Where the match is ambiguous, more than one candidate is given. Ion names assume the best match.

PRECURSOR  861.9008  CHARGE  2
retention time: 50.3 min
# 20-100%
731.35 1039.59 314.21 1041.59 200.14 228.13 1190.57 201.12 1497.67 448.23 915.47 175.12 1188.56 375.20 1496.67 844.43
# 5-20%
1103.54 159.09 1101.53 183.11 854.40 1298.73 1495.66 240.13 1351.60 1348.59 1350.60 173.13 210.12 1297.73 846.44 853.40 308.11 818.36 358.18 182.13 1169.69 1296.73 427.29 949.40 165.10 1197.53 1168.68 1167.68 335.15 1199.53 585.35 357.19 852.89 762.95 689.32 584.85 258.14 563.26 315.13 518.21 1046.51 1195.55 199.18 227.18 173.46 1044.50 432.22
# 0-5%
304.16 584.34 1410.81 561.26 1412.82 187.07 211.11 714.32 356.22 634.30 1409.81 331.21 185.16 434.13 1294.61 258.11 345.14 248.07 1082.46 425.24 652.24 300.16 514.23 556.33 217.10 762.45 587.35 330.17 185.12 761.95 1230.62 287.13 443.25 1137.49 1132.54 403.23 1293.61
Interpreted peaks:
y1: 175.12
y2: 335.15
y3: 448.23
y4: 563.26
y5: 634.30
y6: 731.35
y7: 844.43
y8: 915.47
y9: 1044.50
y10: 1101.53
y11: 1188.56
y12: 1348.59
y13: 1495.66
b2: 228.13
b3: 375.20
y6-NH3: 714.32
b2-H2O: 210.12
b2-NH3: 211.11
b3-H2O: 357.19
b3-NH3: 358.18
b4-NH3: 518.21
a2: 200.14
prec-H2O 2+: 852.89
int GEA: 258.11
int ADL: 300.16
int SGEA: 345.14
int C(cam)SGE: 434.13
prec-H2O 2+ isotope: 853.40
y13 isotope: 1496.67
y13 2nd isotope: 1497.67
Proposed peptides:
1. QVFC(cam)SGEALPADLC(cam)R (0.99)
Molecular formula: C72H115N21O24S2
Intensity explained: 43%
Backbone bonds with an ion: 13 of 14
Protein: Enterobactin synthase component F (entF, Q8XBV9)
Taxon: Escherichia coli
Precursor neutral mass: 1721.787 Da
Order not fixed by the main ion series: Q1-V2

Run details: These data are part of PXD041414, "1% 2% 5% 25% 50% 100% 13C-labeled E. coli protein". The origin of the sample is Escherichia coli. The enzyme used for digestion was trypsin. Instrument and fragmentation method: Orbitrap Fusion, HCD.